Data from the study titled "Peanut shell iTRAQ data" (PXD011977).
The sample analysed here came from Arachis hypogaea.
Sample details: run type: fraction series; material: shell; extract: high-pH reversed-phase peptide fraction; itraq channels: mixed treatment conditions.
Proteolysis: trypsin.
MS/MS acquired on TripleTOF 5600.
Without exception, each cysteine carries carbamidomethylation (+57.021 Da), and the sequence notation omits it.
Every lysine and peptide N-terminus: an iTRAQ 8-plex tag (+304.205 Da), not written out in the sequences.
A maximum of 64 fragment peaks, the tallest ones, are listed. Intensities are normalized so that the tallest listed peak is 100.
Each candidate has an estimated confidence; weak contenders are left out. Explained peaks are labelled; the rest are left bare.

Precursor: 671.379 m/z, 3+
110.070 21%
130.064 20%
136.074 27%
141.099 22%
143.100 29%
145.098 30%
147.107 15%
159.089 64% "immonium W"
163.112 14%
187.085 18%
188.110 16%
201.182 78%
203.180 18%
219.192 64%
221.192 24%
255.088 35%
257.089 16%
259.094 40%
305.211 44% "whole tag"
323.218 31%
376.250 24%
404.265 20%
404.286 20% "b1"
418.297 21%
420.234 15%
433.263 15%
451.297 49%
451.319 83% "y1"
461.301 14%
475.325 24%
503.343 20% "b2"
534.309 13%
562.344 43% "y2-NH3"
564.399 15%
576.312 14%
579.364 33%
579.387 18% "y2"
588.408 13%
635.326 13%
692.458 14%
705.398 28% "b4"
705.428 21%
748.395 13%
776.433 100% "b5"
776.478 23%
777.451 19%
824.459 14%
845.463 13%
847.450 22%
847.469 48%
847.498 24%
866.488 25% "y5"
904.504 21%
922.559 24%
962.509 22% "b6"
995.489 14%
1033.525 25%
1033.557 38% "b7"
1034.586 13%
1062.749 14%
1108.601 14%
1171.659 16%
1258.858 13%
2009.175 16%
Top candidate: VVSDAWALDTAQK, 99%
Modified residues: only the fixed ones
Monoisotopic mass: 2011.1200 Da
Intensity explained: 30%
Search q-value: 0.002
Precursor neutral mass: 2011.115 Da
Residues the ladder does not order: S3-D4, D9-A11